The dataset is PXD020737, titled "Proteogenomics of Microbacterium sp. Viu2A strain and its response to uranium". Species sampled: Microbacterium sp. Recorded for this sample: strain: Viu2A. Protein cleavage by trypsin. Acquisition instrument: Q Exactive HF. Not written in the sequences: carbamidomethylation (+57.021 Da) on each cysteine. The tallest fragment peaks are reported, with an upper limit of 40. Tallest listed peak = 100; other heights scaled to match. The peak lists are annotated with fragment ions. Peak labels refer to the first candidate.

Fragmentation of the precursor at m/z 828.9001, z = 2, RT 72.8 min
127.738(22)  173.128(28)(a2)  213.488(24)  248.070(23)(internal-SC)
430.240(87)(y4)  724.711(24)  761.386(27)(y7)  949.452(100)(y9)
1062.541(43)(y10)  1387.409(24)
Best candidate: SISCFLSTTTEPGTR
Confidence: fairly confident
Next best: none in contention
Precursor mass error: +1.9 ppm
Backbone bonds with an ion: 4 of 14
Order not fixed by the main ion series: S1-F5, S7-T8, T9-E11, P12-R15